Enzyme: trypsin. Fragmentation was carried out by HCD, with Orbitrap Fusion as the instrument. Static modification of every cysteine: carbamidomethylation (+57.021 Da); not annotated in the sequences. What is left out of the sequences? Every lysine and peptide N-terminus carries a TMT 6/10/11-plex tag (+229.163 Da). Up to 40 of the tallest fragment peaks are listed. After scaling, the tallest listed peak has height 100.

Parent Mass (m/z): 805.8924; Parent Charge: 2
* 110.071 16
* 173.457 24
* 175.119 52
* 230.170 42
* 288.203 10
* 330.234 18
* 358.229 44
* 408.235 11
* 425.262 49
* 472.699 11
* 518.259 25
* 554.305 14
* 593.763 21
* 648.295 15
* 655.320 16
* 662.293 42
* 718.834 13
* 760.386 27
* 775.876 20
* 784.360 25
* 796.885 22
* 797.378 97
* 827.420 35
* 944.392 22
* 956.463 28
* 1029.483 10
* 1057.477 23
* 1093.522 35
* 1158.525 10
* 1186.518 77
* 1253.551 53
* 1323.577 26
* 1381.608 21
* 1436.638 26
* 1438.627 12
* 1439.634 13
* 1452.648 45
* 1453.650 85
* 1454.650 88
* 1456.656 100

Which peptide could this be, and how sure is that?
QCHECIEHIR
How sure: 0.99

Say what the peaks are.
immonium H = 110.071; y1 = 175.119; cleaved tag = 230.170; y2 = 288.203; a1 = 330.234; b1 = 358.229; y3-17 = 408.235; y3 = 425.262; b5(2+) = 472.699; b2 = 518.259; y4 = 554.305; b7(2+) = 593.763; b3 = 655.320; b8(2+) = 662.293; b9(2+) = 718.834; b4 = 784.360; precursor-18(2+) = 796.885; precursor-17(2+) = 797.378; y6 = 827.420; b5 = 944.392; y7 = 956.463; a6 = 1029.483; b6 = 1057.477; y8 = 1093.522; a7 = 1158.525; b7 = 1186.518; y9 = 1253.551; b8 = 1323.577